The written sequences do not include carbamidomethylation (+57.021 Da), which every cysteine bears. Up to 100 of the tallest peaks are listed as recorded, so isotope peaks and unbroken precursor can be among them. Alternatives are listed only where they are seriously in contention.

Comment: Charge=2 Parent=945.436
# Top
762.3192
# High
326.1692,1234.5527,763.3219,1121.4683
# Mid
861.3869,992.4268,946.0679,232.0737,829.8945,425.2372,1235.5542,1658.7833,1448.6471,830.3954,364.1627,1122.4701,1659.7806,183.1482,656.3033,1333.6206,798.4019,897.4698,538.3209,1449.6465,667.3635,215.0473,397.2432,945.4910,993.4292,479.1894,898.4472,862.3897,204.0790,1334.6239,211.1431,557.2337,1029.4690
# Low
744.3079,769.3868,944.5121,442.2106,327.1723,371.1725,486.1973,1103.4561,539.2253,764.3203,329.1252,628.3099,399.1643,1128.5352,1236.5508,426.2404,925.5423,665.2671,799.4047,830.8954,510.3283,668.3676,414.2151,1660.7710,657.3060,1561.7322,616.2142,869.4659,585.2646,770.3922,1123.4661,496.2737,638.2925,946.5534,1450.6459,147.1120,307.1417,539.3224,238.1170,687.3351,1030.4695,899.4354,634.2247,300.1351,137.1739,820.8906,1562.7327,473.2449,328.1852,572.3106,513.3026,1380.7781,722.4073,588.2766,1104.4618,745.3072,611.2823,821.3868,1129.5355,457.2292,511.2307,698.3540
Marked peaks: 147.1120: y1 +K, 307.1417: y2 +C, 364.1627: y3 +G, 479.1894: y4 +D, 665.2671: y5 +W, 762.3192: y6 +P, 861.3869: y7 +V, 992.4268: y8 +M, 1121.4683: y9 +E, 1234.5527: y10 +L, 1333.6206: y11 +V, 1448.6471: y12 +D, 1561.7322: y13 +L, 1658.7833: y14 +P, 829.8945: y14^2, 232.0737: b2 +AC, 329.1252: b3 +P, 442.2106: b4 +L, 557.2337: b5 +D, 656.3033: b6 +V, 769.3868: b7 +L, 1029.4690: b9 +EM, 1128.5352: b10 +V, 744.3079: y6-H2O, 1103.4561: y9-H2O, 820.8906: y14-H2O^2, 539.2253: b5-H2O, 638.2925: b6-H2O, 204.0790: a2, 414.2151: a4, 628.3099: a6, 183.1482: PL-CO internal, 211.1431: PL internal, 326.1692: PLD internal, 328.1852: LDV internal, 371.1725: CPL internal, 399.1643: PWD internal, 425.2372: PLDV internal, 457.2292: DVLE internal, 486.1973: CPLD internal, 538.3209: PLDVL internal, 616.2142: PWDGC internal, 667.3635: PLDVLE internal, 327.1723: PLD internal 13C, 426.2404: PLDV internal 13C, 539.3224: PLDVL internal 13C, 657.3060: b6 13C, 668.3676: PLDVLE internal 13C, 745.3072: y6-H2O 13C, 763.3219: y6 13C, 764.3203: y6 13C2, 770.3922: b7 13C, 821.3868: y14-H2O^2 13C, 830.3954: y14^2 13C, 830.8954: y14^2 13C2, 862.3897: y7 13C, 993.4292: y8 13C, 1030.4695: b9 13C, 1104.4618: y9-H2O 13C, 1122.4701: y9 13C, 1123.4661: y9 13C2, 1129.5355: b10 13C, 1235.5542: y10 13C, 1236.5508: y10 13C2, 1334.6239: y11 13C, 1449.6465: y12 13C, 1450.6459: y12 13C2, 1562.7327: y13 13C, 1659.7806: y14 13C, 1660.7710: y14 13C2
Rank 1: ACPLDVLEMVPWDGCK
Confidence in the match: almost certain
Mods: only the fixed ones | Molecular formula: C82H128N20O25S3 | Matched intensity: 85% | Bond coverage: 14 of 15 | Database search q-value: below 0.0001 | Observed mass: 1888.857 Da | Stretches of unproven order: A1-C2

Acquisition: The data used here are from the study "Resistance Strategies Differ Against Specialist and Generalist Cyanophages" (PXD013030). Recorded for this sample: organism: Synechococcus; treatment: cyanophage infection. Digestion: trypsin. Instrument: Q Exactive (fragmentation by HCD).